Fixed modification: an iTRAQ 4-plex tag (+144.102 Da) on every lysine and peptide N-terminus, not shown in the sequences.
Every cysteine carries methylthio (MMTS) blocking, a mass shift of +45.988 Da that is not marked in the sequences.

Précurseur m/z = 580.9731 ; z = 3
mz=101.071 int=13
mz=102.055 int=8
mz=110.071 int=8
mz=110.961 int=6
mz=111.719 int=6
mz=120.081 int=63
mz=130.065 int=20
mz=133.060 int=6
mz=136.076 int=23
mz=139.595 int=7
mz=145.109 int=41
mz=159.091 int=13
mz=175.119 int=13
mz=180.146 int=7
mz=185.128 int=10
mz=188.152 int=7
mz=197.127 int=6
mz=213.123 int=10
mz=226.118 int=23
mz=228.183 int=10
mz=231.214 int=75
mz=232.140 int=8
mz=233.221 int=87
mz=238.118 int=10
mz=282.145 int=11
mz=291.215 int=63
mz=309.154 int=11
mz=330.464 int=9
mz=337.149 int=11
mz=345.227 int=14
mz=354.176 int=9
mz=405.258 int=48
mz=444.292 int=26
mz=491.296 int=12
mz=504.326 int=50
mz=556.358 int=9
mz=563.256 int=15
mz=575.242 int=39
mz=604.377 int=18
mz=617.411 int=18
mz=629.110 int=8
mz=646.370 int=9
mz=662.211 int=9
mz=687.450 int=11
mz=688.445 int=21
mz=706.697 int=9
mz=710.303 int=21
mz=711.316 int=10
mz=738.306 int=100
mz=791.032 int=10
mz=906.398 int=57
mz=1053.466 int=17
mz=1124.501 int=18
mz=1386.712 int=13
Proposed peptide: DEEGYPAFALVNK
Chance of being right: 50%
Lower-ranked matches: DEEGYPAFAIVNK - 50%
I/L variants: identical fragment masses.
Measured neutral mass: 1739.897 Da
Peak annotations (best match):
mz=101.071 int=13 ?
mz=102.055 int=8 E immonium
mz=110.071 int=8 ?
mz=110.961 int=6 ?
mz=111.719 int=6 ?
mz=120.081 int=63 F immonium
mz=130.065 int=20 ?
mz=133.060 int=6 ?
mz=136.076 int=23 Y immonium
mz=139.595 int=7 ?
mz=145.109 int=41 tag ion
mz=159.091 int=13 ?
mz=175.119 int=13 ?
mz=180.146 int=7 ?
mz=185.128 int=10 int(AL)
mz=188.152 int=7 ?
mz=197.127 int=6 ?
mz=213.123 int=10 ?
mz=226.118 int=23 ?
mz=228.183 int=10 ?
mz=231.214 int=75 ?
mz=232.140 int=8 a1
mz=233.221 int=87 ?
mz=238.118 int=10 ?
mz=282.145 int=11 ?
mz=291.215 int=63 y1
mz=309.154 int=11 ?
mz=330.464 int=9 ?
mz=337.149 int=11 ?
mz=345.227 int=14 ?
mz=354.176 int=9 ?
mz=405.258 int=48 y2
mz=444.292 int=26 ?
mz=491.296 int=12 ?
mz=504.326 int=50 y3
mz=556.358 int=9 ?
mz=563.256 int=15 ?
mz=575.242 int=39 b4
mz=604.377 int=18 ?
mz=617.411 int=18 y4
mz=629.110 int=8 ?
mz=646.370 int=9 ?
mz=662.211 int=9 ?
mz=687.450 int=11 ?
mz=688.445 int=21 y5
mz=706.697 int=9 ?
mz=710.303 int=21 ?
mz=711.316 int=10 ?
mz=738.306 int=100 b5
mz=791.032 int=10 ?
mz=906.398 int=57 b7
mz=1053.466 int=17 b8
mz=1124.501 int=18 b9
mz=1386.712 int=13 ?

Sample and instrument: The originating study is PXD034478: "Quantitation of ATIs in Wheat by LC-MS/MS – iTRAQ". The study's record names Triticum aestivum and Triticum turgidum subsp. durum. Recorded for this sample: material: wholemeal flour (grain); extract: total extractable protein (50% 1-propanol, Tris-HCl, DTT), tryptic peptides; itraq mix: control cultivar (114, 116) and ATI-silenced line (115, 117). Peptides were produced with trypsin as the protease. The instrument was Q Exactive HF.